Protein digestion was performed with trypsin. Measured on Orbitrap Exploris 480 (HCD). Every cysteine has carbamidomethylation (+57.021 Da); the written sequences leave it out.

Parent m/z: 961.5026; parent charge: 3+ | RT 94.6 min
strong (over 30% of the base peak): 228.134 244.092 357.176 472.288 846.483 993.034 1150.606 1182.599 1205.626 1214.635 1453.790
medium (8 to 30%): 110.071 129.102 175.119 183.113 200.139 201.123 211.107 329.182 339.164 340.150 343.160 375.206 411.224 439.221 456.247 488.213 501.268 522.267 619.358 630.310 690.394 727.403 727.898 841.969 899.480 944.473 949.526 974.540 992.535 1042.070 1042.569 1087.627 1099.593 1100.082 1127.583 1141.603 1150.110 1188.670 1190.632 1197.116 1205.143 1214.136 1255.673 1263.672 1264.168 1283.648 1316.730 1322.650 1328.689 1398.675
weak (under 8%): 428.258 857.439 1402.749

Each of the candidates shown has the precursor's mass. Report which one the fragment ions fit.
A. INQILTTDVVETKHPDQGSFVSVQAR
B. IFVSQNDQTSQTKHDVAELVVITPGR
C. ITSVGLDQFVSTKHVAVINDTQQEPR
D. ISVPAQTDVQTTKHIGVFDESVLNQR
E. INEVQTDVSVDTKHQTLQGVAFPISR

E, that is, INEVQTDVSVDTKHQTLQGVAFPISR. Ion types: b and y; matched: 6 for A, 1 for B, 1 for C, 3 for D and 22 for E.

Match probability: 0.99
Explained peaks: b3+ 357.18 | b2+ 228.13 | y21++ isotope 1150.61 | y4+ 472.29 | y22++ isotope 1214.64 | internal NE 244.09 | y8+ 846.48 | y22-NH3++ 1205.63 | y18++ isotope 993.03 | y13+ 1453.79 | y21++ 1150.11 | y9+ 974.54 | y6+ 690.39 | y19++ isotope 1042.57 | y11+ 1188.67 | y12+ 1316.73 | y18++ 992.54 | internal NEV 343.16 | y23++ isotope 1264.17 | b2-NH3+ 211.11 | y19++ 1042.07 | y22++ 1214.14 | y15++ 841.97 | b4+ 456.25 | y5+ 619.36 | y1+ 175.12 | y20++ 1099.59 | y10+ 1087.63 | b3-NH3+ 340.15 | internal IS-H2O 183.11 | y13++ isotope 727.90 | y16++ 899.48 | b22-H2O++ 1197.12 | internal IS 201.12 | y13++ 727.40 | b4-NH3+ 439.22 | y23++ 1263.67 | immonium H 110.07 | y21-NH3++ 1141.60 | a2+ 200.14 | b3-H2O+ 339.16 | y22-H2O++ 1205.14 | a3+ 329.18